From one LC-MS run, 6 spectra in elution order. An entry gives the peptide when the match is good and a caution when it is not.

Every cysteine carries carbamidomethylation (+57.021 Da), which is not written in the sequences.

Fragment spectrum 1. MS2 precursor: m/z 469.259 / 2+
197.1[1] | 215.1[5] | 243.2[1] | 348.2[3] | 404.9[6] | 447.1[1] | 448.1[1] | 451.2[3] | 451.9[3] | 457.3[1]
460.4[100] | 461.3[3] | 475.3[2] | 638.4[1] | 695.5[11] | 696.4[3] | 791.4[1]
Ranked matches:
#1 EIGYTRAK (95%)
Explained intensity: 90% | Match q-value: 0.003 | Protein: S-adenosylmethionine synthase (metK, P54419)
Peak annotations: 215.1 = a(2), 243.2 = b(2), 348.2 = y(6) 2+, 404.9 = y(7) 2+, 457.3 = y(4)-H2O, 460.4 = parent-H2O 2+, 475.3 = y(4), 695.5 = y(6), 696.4 = y(6) 13C

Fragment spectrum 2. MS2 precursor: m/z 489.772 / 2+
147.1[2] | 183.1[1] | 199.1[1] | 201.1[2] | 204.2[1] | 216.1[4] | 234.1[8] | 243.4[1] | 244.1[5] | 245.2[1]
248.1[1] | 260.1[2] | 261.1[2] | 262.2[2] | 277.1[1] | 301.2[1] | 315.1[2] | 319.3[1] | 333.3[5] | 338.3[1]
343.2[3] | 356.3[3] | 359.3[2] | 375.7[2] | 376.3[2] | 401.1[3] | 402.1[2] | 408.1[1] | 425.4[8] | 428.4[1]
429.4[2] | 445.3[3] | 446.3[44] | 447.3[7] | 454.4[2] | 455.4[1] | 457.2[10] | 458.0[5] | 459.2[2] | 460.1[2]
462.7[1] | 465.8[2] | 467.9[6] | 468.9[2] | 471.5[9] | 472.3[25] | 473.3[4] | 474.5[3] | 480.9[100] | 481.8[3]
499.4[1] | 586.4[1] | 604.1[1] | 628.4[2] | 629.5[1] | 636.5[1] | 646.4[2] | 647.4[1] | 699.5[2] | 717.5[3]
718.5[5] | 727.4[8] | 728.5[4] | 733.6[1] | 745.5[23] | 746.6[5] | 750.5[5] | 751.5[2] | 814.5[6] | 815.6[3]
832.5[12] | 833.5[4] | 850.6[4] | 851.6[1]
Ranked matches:
#1 EVNRFVSK (90%)
Explained intensity: 51% | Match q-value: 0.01 | Protein: Thioredoxin-like protein YtpP (ytpP, O34357)
Peak annotations: 147.1 = y(1), 201.1 = a(2), 234.1 = y(2), 333.3 = y(3), 343.2 = b(3), 425.4 = y(7) 2+, 480.9 = parent-H2O 2+, 628.4 = b(5)-H2O, 646.4 = b(5), 647.4 = b(5) 13C, 717.5 = a(6), 727.4 = b(6)-H2O, 745.5 = b(6), 746.6 = b(6) 13C, 750.5 = y(6), 751.5 = y(6) 13C, 814.5 = b(7)-H2O, 815.6 = b(7)-H2O 13C, 832.5 = b(7), 833.5 = b(7) 13C

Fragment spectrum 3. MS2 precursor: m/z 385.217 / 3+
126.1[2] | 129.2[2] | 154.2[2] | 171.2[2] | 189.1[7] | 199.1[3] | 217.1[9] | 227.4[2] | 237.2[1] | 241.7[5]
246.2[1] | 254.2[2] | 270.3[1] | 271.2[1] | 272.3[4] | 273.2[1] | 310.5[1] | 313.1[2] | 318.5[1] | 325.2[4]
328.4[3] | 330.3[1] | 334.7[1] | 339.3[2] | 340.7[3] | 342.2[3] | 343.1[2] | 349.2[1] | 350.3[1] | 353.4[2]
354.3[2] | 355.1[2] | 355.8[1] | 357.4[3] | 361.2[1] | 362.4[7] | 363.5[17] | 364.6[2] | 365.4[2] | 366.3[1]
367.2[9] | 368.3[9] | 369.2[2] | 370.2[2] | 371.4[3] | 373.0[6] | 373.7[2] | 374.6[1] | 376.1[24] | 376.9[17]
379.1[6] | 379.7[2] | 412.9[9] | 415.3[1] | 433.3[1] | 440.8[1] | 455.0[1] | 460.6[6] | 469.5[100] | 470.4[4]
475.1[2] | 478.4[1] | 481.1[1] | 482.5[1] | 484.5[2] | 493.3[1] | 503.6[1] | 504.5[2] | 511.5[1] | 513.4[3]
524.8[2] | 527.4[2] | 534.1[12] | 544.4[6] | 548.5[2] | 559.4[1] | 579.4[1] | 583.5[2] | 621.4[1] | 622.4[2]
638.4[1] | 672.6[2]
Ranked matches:
#1 SEIARDVHVK (85%)
Explained intensity: 39% | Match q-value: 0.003 | Protein: Melibiose/raffinose/stachyose import permease protein MelD (melD, O34706)
Peak annotations: 189.1 = a(2), 217.1 = b(2), 368.3 = y(6)-H2O 2+, 412.9 = y(7) 2+, 469.5 = y(8) 2+, 534.1 = y(9) 2+

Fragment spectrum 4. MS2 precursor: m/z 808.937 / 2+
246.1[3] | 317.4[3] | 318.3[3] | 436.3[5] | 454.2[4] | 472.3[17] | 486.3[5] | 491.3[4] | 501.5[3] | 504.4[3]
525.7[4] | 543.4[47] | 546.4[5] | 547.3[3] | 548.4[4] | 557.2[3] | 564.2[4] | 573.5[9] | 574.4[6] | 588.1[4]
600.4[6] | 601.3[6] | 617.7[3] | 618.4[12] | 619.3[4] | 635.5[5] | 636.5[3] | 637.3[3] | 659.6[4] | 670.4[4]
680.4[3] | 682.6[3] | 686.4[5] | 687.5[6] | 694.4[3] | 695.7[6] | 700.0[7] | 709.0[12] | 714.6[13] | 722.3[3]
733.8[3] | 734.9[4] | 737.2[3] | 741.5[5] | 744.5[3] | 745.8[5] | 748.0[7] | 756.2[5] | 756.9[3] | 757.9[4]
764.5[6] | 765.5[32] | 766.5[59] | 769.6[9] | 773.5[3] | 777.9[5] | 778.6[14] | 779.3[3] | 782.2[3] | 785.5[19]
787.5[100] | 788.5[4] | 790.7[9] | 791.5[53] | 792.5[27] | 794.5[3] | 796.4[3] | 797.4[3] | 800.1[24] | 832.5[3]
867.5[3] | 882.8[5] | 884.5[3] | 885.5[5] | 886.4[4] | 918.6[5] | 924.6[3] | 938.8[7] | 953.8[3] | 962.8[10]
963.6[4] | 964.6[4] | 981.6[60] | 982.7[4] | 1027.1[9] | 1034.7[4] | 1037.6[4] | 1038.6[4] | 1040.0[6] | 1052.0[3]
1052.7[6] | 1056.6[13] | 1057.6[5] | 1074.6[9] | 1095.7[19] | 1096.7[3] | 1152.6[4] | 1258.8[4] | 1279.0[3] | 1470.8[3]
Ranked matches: no confident match

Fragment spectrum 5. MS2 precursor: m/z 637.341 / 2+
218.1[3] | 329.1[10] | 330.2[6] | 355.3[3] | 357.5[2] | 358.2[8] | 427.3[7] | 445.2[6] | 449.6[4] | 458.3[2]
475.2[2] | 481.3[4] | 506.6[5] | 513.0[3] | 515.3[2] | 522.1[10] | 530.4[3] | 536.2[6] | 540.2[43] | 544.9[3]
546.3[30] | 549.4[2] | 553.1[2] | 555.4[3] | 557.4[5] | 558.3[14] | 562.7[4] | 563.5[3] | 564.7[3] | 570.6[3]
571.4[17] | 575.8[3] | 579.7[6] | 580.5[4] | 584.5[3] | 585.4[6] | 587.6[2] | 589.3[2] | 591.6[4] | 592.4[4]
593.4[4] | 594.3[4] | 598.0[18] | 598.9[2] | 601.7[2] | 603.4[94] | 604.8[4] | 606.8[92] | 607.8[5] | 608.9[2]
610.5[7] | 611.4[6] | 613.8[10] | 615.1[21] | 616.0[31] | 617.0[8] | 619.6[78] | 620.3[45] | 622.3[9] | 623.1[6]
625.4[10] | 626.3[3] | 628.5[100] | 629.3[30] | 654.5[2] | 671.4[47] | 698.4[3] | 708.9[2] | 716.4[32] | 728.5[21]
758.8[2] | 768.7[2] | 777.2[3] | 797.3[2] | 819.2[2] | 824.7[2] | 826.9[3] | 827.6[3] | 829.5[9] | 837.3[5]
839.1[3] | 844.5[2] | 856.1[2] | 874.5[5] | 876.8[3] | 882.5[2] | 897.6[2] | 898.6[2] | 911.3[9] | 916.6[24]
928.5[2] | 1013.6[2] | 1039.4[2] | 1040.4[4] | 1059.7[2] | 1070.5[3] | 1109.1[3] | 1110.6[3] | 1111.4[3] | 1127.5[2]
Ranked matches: no peptide assigned

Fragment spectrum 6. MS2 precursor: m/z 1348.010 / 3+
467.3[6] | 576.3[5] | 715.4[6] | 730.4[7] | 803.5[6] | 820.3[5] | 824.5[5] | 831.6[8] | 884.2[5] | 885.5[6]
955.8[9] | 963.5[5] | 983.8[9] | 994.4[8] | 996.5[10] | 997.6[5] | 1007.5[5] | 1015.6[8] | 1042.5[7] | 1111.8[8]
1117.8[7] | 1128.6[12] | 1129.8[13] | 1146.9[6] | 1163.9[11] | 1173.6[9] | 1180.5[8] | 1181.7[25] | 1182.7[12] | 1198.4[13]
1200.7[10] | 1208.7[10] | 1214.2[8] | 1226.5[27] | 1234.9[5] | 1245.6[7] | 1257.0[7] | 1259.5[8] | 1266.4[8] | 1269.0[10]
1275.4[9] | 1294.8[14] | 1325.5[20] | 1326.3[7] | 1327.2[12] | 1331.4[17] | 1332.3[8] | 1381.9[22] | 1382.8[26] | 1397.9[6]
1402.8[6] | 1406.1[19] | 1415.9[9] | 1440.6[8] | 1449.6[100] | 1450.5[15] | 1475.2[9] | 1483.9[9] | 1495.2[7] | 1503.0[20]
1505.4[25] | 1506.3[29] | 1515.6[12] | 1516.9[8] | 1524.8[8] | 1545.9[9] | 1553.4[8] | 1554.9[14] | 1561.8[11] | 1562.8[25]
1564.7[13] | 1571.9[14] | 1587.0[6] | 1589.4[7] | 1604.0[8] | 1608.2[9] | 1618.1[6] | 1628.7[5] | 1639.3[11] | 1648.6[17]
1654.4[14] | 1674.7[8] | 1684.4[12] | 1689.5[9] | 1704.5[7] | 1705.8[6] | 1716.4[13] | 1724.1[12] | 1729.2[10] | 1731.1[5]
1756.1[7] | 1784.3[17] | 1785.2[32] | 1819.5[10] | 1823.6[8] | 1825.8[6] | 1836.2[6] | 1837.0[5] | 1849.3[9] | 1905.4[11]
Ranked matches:
#1 SFGLASNAATLISCPTCGRIEIDLISIANEVEEYISK (90%)
Explained intensity: 25% | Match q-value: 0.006 | Protein: 4-hydroxy-3-methylbut-2-en-1-yl diphosphate synthase (flavodoxin) (ispG, P54482)
Peak annotations: 730.4 = b(8)-H2O, 996.5 = y(8), 997.6 = y(8) 13C, 1015.6 = b(11)-H2O, 1117.8 = y(19) 2+, 1129.8 = b(12)-NH3, 1146.9 = b(12), 1181.7 = y(10), 1182.7 = y(10) 13C, 1226.5 = y(21) 2+, 1294.8 = y(11), 1325.5 = y(23) 2+, 1331.4 = b(25) 2+, 1381.9 = y(12), 1505.4 = y(26) 2+, 1561.8 = y(27) 2+, 1608.2 = y(14), 1784.3 = y(32) 2+, 1819.5 = y(33) 2+, 1836.2 = y(16), 1837.0 = y(16) 13C, 1905.4 = b(35) 2+

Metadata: Sample organism: Bacillus subtilis subsp. subtilis str. 168. Experimental condition: strain: 168 trp+; material: cells; extract: Lys-C digest; method: LTQ Orbitrap Elite, CID. These are CID spectra. MS2 resolution: low (0.5 m/z tolerance).